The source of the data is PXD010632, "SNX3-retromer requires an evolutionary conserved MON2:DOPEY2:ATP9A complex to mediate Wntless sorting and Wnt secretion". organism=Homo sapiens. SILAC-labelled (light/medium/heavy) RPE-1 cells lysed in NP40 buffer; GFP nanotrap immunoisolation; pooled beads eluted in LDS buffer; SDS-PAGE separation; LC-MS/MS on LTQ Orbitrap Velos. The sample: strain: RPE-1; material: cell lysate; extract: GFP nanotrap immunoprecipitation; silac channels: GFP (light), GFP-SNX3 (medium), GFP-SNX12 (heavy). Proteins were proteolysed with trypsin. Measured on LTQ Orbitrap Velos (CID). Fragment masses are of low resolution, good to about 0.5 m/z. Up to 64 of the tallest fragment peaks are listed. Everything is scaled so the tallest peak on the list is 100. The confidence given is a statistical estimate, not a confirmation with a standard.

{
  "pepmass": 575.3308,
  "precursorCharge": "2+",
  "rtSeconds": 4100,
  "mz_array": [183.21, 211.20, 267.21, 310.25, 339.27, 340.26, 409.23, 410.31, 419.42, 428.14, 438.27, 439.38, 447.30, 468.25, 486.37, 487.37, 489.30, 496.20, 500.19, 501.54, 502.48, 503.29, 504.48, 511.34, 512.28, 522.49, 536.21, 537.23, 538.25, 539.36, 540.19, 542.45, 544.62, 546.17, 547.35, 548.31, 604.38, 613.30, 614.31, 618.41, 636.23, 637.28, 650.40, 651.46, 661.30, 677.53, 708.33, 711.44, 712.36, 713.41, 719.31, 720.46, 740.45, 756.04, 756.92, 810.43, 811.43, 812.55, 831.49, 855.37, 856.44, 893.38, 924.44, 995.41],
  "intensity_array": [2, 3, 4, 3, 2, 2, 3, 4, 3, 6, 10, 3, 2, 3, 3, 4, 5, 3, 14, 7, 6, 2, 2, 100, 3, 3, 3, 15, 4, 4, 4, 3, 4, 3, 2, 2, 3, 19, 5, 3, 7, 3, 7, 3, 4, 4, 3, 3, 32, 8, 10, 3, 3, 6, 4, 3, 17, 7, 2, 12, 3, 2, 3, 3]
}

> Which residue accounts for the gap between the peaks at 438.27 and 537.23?
Gap: 98.96 | Match: valine (V) | Residue mass: 99.07

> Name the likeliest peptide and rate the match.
{"GAPLVVIC(cam)QGK(+8)": "99%"}

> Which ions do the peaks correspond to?
b4	339.27
b5	438.27
b5+i	439.38
y4	500.19
y9²⁺	511.34
b6	537.23
b6+i	538.25
y5	613.30
y5+i	614.31
b7	650.40
b7+i	651.46
y6	712.36
y6+i	713.41
b8	810.43
y7	811.43
y7+i	812.55
y8	924.44